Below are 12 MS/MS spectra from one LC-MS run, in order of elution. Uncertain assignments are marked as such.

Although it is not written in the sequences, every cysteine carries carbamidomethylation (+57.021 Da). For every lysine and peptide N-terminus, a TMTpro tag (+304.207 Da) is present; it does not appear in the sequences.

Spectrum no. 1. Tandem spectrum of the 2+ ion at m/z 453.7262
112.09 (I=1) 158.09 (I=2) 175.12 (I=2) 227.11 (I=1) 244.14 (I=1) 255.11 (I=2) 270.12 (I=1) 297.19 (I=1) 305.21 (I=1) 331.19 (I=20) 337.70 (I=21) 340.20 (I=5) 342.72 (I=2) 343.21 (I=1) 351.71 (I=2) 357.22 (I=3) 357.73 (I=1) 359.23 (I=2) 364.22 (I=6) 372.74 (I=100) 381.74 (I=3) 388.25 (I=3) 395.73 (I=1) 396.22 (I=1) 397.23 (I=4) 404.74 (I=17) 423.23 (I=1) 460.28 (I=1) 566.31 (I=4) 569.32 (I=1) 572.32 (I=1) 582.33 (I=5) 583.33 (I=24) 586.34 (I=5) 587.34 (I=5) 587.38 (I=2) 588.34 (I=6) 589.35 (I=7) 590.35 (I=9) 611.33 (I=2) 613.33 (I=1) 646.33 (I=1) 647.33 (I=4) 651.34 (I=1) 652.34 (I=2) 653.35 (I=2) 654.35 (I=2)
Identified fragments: none made
Putative peptide: unassigned

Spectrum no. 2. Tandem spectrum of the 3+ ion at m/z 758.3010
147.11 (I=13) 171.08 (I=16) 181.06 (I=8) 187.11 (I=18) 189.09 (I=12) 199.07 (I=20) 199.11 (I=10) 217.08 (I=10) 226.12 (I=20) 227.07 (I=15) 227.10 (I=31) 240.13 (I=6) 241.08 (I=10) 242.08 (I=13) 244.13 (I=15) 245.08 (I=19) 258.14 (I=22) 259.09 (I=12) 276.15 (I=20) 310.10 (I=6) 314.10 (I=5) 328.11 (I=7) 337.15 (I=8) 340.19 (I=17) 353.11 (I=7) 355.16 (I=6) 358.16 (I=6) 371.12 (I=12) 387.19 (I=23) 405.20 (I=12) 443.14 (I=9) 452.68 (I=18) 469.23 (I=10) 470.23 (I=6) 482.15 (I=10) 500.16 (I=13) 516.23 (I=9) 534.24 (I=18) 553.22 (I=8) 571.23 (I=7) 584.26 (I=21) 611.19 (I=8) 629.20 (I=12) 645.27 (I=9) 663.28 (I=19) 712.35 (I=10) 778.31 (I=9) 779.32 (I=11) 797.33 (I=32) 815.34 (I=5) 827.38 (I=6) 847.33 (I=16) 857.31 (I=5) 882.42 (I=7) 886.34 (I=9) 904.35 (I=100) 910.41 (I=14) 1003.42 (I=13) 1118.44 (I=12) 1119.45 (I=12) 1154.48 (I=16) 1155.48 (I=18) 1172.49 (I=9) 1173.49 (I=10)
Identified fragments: none made
Putative peptide: no peptide assigned

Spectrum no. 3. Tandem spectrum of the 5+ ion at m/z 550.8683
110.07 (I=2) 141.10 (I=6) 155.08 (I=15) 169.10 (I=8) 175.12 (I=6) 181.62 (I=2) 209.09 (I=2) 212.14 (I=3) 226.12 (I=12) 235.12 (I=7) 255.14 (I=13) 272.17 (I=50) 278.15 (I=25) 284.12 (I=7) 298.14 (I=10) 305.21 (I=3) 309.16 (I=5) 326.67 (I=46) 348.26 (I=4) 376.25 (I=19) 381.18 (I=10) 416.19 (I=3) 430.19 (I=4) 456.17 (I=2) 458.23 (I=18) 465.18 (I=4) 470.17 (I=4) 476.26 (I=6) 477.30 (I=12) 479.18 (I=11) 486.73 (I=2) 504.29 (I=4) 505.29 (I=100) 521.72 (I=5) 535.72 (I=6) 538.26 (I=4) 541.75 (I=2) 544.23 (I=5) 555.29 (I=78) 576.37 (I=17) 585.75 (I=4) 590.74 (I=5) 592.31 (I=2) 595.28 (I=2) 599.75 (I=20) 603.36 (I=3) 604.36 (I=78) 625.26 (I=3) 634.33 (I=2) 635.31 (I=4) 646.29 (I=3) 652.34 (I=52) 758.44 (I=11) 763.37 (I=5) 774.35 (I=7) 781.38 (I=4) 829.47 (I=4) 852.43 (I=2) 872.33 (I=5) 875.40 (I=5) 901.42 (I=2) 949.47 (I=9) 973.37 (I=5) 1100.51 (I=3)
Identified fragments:
- 505.29: b2
- 555.29: y5
- 604.36: b3
- 652.34: y6
- 272.17: y2
- 326.67: y6(2+)
- 278.15: y5(2+)
- 376.25: b1
- 458.23: y4
- 576.37: a3
- 155.08: internal PG
- 255.14: y2-17
- 226.12: internal QP
- 477.30: a2
- 758.44: b5
- 298.14: internal PAE
- 381.18: internal EPPG
- 949.47: y9
- 169.10: internal PA
- 284.12: internal PGE
- 235.12: internal PH
- 476.26: internal PHLQ
- 141.10: internal PA-28
- 175.12: y1
- 763.37: y7-18
- 348.26: a1
- 829.47: b6
- 781.38: y7
- 635.31: y6-17
- 538.26: y5-17
- 305.21: intact tag
- 110.07: imm H
- 901.42: b15(2+)
- 634.33: y6-18
Putative peptide: AEVPGATGGDS(+79.97)PHLQPAEPPGEPR
Conf.: strong, 85%
Runners-up: AEVPGAT(+79.97)GGDSPHLQPAEPPGEPR [very weak, 10%]

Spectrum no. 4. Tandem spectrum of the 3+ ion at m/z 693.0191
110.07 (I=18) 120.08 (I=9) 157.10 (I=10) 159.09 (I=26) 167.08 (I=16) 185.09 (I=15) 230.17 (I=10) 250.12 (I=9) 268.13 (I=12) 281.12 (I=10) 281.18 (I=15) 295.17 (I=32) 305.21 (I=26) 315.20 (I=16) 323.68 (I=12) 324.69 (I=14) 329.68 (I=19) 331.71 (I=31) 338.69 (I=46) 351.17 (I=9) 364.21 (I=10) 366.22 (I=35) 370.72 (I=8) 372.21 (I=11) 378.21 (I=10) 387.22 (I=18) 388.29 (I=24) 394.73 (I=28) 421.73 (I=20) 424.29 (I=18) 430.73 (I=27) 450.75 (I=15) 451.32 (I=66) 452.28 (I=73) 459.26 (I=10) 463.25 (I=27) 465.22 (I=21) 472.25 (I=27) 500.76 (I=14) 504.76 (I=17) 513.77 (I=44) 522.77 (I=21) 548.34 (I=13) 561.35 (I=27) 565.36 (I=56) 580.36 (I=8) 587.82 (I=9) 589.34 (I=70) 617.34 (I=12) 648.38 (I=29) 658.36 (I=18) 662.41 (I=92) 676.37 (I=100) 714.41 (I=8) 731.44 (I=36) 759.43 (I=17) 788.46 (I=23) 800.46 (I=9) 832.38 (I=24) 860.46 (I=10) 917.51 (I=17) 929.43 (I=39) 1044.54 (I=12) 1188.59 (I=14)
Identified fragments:
- 676.37: b3
- 662.41: y3
- 452.28: b1
- 589.34: b2
- 451.32: y1
- 565.36: y2
- 338.69: b3(2+)
- 731.44: y4-98
- 366.22: y4-98(2+)
- 295.17: b2(2+)
- 331.71: y3(2+)
- 648.38: a3
- 561.35: a2
- 430.73: b5(2+)
- 472.25: b6-18(2+)
- 305.21: intact tag
- 159.09: imm W
- 522.77: b7-18(2+)
- 421.73: b5-18(2+)
- 329.68: b3-18(2+)
- 424.29: a1
- 658.36: b3-18
- 387.22: b4(2+)
- 110.07: imm H
- 917.51: y5-98
- 167.08: internal SP-18
- 185.09: internal SP
- 548.34: y2-17
- 1044.54: b7-18
- 157.10: internal SP-28
- 459.26: y5-98(2+)
- 860.46: b5
- 378.21: b4-18(2+)
- 120.08: imm F
Putative peptide: FHSPSTTWS(+79.97)PNK
Conf.: very strong, 98%

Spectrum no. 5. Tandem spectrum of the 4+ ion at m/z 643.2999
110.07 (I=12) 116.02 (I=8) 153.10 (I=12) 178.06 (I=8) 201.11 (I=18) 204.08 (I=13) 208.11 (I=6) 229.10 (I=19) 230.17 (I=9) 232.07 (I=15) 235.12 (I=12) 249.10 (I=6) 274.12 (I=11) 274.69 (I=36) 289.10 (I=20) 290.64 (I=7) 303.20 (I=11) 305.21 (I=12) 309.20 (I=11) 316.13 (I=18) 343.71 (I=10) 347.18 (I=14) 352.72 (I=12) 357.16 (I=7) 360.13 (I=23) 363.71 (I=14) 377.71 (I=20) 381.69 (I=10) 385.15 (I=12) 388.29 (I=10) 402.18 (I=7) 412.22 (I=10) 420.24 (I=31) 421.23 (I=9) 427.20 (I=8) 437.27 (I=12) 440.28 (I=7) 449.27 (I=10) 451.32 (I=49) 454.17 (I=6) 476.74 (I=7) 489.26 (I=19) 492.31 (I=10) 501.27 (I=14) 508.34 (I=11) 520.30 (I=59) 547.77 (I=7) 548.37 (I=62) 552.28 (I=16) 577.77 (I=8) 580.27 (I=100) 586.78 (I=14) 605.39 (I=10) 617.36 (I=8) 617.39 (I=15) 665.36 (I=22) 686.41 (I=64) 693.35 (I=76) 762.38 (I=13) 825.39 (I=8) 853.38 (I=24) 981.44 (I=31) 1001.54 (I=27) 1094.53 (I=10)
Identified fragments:
- 580.27: b2
- 693.35: b3
- 548.37: y2
- 451.32: y1
- 274.69: y2(2+)
- 981.44: b5
- 420.24: b1
- 853.38: b4
- 360.13: internal CAQ
- 665.36: a3
- 289.10: internal CQ
- 229.10: internal PM
- 201.11: internal PM-28
- 316.13: internal PMS
- 552.28: a2
- 617.39: y3-98
- 232.07: internal CA
- 204.08: internal CA-28
- 305.21: intact tag
- 352.72: y4-98(2+)
- 309.20: y3-98(2+)
- 274.12: internal CL
- 1094.53: b6
- 825.39: a4
- 402.18: internal LCQ
- 357.16: internal QPM
Putative peptide: DCLCQLCAQPMSSS(+79.97)PK
Conf.: very strong, 98%

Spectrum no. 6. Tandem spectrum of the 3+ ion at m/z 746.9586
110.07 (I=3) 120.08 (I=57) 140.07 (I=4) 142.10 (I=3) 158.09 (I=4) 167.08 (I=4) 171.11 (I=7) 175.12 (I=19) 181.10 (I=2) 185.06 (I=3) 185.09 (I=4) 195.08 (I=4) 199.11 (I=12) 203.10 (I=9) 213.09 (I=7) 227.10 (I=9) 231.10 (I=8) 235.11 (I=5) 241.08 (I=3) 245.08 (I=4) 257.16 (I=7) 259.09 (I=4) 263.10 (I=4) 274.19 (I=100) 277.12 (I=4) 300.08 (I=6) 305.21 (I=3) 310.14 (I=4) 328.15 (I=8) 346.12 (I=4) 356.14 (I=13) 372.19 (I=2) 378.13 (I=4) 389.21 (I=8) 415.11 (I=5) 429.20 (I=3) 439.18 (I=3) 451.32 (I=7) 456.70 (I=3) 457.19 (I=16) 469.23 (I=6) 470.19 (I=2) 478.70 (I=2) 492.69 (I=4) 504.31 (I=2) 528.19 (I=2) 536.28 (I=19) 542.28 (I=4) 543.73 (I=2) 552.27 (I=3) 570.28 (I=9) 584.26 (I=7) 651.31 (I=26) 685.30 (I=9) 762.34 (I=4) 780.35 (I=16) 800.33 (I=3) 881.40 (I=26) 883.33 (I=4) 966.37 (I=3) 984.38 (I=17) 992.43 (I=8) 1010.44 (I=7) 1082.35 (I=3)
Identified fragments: none made
Putative peptide: no reliable match

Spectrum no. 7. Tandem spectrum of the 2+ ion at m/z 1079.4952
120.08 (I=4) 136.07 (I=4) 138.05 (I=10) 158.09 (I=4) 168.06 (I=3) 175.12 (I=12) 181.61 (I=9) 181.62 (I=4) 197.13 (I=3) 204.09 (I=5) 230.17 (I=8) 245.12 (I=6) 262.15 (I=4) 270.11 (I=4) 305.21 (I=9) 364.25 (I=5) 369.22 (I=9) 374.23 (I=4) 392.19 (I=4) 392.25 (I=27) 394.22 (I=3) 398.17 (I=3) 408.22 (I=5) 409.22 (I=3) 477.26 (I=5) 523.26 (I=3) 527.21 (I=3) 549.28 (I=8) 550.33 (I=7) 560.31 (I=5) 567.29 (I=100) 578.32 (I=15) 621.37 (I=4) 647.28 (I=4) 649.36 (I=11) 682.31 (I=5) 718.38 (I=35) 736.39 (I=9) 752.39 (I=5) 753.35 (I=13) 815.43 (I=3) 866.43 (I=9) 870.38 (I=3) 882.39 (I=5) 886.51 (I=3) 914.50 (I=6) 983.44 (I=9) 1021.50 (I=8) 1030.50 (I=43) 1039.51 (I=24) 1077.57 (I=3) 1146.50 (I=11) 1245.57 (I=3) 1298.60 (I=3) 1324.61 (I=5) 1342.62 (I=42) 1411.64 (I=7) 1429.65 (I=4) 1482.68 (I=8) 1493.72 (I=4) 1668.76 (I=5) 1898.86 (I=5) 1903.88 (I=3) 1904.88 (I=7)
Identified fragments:
- 567.29: y5
- 1030.50: p-98(2+)
- 1342.62: y12
- 718.38: b4-98
- 392.25: b1
- 578.32: b2
- 753.35: y7
- 175.12: y1
- 1146.50: y10
- 649.36: b3
- 305.21: intact tag
- 983.44: y9
- 1482.68: y14-98
- 549.28: y5-18
- 550.33: a2
- 1411.64: y13-98
- 914.50: b6-98
- 245.12: y2-17
- 364.25: a1
- 1668.76: y15-98
- 882.39: y8
- 1324.61: y12-18
- 682.31: y6
- 560.31: b2-18
- 392.19: y3-17
- 120.08: imm F
- 1493.72: b11-98
- 136.07: imm Y
- 158.09: y1-17
- 621.37: a3
- 262.15: y2
- 409.22: y3
- 1077.57: b7-98
- 815.43: b5-98
- 197.13: internal PV
- 1245.57: y11
Putative peptide: SWAS(+79.97)PVYTEADGTFSR
Conf.: very strong, 99%

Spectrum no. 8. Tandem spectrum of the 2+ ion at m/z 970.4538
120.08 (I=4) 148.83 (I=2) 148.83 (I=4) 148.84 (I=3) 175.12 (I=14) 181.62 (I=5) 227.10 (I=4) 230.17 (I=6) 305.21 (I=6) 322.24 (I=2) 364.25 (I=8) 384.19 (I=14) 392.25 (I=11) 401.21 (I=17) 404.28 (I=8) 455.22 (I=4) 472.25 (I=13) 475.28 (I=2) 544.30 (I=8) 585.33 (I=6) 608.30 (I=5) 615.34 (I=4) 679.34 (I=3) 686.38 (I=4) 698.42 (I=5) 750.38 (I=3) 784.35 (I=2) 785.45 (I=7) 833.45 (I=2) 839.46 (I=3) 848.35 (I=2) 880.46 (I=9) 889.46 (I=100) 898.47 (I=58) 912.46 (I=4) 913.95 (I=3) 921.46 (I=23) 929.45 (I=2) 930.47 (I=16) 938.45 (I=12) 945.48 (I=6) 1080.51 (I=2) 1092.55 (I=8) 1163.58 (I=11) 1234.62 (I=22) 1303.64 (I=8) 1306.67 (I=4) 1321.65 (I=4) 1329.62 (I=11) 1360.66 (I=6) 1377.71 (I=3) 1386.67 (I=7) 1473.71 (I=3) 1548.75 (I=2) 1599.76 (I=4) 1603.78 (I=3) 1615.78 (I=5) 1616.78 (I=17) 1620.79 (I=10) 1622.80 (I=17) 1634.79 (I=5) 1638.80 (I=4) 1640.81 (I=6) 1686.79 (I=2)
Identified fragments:
- 921.46: p-98(2+)
- 1234.62: y11
- 401.21: y3
- 384.19: y3-17
- 175.12: y1
- 472.25: y4
- 938.45: p-64(2+)
- 1163.58: y10
- 392.25: b1
- 1092.55: y9
- 364.25: a1
- 1303.64: y12-98
- 785.45: y7
- 305.21: intact tag
- 585.33: y5
- 945.48: y8
- 608.30: b3-98
- 698.42: y6
- 455.22: y4-17
- 120.08: imm F
- 750.38: b5-98
- 679.34: b4-98
- 475.28: b2-64
- 848.35: b5
- 784.35: b5-64
Putative peptide: SM(+15.99)S(+79.97)AAFCSLLAPER
Conf.: strong, 95%

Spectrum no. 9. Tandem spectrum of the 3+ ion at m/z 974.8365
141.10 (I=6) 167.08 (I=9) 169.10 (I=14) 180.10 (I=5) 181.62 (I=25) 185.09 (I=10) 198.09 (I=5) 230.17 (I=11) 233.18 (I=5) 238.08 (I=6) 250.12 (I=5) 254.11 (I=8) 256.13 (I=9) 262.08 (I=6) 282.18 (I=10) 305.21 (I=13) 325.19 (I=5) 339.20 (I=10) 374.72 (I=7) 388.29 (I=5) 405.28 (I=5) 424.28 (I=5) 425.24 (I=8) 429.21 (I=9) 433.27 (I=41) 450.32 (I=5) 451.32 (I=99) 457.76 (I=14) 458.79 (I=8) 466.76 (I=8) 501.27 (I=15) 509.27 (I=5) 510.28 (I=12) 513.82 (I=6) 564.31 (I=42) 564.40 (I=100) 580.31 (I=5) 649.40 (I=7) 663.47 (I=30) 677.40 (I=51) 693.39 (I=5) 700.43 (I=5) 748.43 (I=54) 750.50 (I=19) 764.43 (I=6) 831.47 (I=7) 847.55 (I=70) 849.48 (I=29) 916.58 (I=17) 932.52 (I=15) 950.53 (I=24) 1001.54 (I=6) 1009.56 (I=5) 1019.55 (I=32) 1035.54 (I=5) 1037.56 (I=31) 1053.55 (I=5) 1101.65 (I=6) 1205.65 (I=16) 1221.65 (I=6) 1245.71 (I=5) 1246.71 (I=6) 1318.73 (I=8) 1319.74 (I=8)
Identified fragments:
- 564.40: y2
- 451.32: y1
- 847.55: y5
- 748.43: b4
- 677.40: b3
- 564.31: b2
- 433.27: b1
- 1019.55: b7-18
- 1037.56: b7
- 663.47: y3
- 849.48: b5
- 950.53: b6
- 750.50: y4
- 916.58: y6-98
- 1205.65: b9
- 932.52: b6-18
- 169.10: internal PA
- 305.21: intact tag
- 185.09: internal SP
- 282.18: internal PAL
- 256.13: internal SPA
- 429.21: internal PALM(+15.99)
- 167.08: internal SP-18
- 458.79: y6-98(2+)
- 1319.74: b10 isotope
- 1318.73: b10
- 649.40: a3
- 831.47: b5-18
- 1101.65: y8-98
- 262.08: internal M(+15.99)N
- 1246.71: y10-98 isotope
- 141.10: internal PA-28
- 405.28: a1
- 1245.71: y10-98
- 424.28: y5(2+)
- 1009.56: a7
Putative peptide: QMLATTSPALM(+15.99)NGSGQS(+79.97)PSVLK
Conf.: very strong, 99%

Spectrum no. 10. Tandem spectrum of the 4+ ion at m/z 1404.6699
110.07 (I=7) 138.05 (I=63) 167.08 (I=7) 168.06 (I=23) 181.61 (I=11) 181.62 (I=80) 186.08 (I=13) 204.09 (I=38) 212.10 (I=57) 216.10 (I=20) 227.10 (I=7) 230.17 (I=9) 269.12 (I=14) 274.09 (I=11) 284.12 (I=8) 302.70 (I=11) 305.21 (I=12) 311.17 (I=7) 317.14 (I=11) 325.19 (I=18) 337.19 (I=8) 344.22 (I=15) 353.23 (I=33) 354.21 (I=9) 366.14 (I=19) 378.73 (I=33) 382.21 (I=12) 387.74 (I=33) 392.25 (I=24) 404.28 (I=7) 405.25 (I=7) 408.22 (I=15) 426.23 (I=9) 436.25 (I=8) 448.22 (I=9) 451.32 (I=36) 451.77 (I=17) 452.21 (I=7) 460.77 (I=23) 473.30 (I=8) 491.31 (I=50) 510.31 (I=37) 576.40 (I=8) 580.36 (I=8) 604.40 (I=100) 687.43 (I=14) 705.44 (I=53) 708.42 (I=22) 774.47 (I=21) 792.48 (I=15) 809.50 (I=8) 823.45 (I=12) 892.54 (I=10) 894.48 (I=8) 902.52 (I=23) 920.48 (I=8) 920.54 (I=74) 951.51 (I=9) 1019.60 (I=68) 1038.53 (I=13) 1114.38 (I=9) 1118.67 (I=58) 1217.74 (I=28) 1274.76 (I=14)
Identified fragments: none made
Putative peptide: no confident match

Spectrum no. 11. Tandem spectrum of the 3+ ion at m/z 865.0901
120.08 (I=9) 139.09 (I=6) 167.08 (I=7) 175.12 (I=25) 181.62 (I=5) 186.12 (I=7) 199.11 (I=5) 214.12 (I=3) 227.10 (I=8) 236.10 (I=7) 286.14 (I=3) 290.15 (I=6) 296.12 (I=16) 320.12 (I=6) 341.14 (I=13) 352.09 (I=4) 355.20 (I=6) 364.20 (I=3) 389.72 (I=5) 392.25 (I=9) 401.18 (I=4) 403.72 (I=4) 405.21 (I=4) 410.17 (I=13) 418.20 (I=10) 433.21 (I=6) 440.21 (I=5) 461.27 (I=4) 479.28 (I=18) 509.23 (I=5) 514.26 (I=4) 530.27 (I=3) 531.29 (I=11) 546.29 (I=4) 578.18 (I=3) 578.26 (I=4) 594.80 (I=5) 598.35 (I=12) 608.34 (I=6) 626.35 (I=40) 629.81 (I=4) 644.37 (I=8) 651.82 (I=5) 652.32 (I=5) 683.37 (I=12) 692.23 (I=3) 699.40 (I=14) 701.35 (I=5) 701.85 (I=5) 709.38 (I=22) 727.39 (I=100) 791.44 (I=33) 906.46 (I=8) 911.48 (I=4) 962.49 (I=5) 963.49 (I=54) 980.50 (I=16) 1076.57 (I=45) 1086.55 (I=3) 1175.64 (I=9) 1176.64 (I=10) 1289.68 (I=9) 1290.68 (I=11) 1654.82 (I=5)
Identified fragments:
- 727.39: b4
- 963.49: y8
- 1076.57: y9
- 626.35: b3
- 791.44: y6
- 175.12: y1
- 709.38: b4-18
- 479.28: b2
- 980.50: b7-98
- 699.40: a4
- 341.14: internal PEN
- 598.35: a3
- 531.29: y4
- 1290.68: y11 isotope
- 418.20: y3
- 1176.64: y10 isotope
- 392.25: b1
- 1175.64: y10
- 120.08: imm F
- 1289.68: y11
- 227.10: internal PE
- 906.46: y7
- 644.37: y5
- 186.12: internal NV-28
- 608.34: b3-18
- 290.15: y2
- 320.12: internal GDF
- 433.21: internal SFTP
- 440.21: internal PENV
- 701.85: y12-17(2+) isotope
- 199.11: internal TP
- 701.35: y12-17(2+)
- 911.48: b6
- 461.27: b2-18
- 401.18: y3-17
- 352.09: internal PSS(+79.97)
- 514.26: y4-17
- 286.14: internal TPS
- 214.12: internal NV
- 578.18: internal PSS(+79.97)PE
- 692.23: internal PSS(+79.97)PEN
- 530.27: y9-17(2+)
Putative peptide: SSFTPSS(+79.97)PENVIGDFLLQDR
Conf.: very strong, 98%

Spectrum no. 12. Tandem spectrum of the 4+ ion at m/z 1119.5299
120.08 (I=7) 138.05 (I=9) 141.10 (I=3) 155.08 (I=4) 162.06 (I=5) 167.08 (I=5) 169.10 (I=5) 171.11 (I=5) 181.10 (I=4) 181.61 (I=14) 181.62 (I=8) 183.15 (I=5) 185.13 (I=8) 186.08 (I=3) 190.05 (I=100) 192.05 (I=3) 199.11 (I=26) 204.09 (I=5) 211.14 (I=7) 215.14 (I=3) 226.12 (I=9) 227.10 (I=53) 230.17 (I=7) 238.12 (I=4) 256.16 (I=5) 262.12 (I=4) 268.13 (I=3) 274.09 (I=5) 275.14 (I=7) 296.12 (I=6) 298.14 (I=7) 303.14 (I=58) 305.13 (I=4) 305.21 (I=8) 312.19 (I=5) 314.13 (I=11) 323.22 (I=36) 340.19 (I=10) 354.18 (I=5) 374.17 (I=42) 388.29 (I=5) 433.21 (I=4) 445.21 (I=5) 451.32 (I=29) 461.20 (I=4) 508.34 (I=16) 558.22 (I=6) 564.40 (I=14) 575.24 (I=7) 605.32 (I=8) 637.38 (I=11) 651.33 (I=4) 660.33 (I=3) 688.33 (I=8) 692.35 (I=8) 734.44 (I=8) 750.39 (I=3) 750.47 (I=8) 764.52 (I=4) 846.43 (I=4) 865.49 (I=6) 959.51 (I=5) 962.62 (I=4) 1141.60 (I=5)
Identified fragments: none made
Putative peptide: no peptide assigned

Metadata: Sample from Homo sapiens. The proteins underwent trypsin digestion. Run on Orbitrap Eclipse, fragmented with HCD.